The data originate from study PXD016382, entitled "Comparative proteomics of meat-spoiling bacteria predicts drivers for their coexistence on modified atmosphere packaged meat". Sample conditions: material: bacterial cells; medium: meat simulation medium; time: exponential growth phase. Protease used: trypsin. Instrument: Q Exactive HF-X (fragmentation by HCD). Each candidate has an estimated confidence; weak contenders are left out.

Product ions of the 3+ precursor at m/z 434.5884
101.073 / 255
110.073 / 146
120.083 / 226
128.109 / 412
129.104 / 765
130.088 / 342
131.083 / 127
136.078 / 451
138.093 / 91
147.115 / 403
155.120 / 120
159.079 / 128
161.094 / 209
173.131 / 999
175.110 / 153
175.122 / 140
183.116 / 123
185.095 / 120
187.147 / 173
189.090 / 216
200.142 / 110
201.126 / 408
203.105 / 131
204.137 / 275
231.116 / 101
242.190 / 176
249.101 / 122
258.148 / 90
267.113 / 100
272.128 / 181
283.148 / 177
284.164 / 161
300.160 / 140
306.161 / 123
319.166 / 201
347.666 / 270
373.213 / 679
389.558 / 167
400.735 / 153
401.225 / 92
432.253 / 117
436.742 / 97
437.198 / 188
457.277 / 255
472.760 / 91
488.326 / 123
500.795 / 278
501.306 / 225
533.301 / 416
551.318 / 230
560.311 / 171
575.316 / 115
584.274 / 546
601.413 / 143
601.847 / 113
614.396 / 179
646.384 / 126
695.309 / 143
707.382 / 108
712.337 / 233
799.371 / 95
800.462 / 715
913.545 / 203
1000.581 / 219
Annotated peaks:
- a2, 173.131
- y1-H2O, 129.104
- y7, 800.462
- y3, 373.213
- b2, 201.126
- y1, 147.115
- y1-NH3, 130.088
- y9 2+, 500.795
- y8 2+, 457.277
- y10 2+, 551.318
- y4, 501.306
- y9, 1000.581
- y8, 913.545
- y5, 614.396
- b3-H2O, 284.164
- y7 2+, 400.735
- internal LGE, 300.160
- b2-H2O, 183.116
- y11 2+, 601.847
- y2-H2O, 258.148
Proposed sequence: VTTSLGELKPEK (prob. 99%)
PTMs: none | Formula: C57H100N14O20 | Cleavages seen: 9 of 11 | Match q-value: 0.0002 | Measured neutral mass: 1300.743 Da | Order not fixed by the main ion series: G6-E7, P10-E11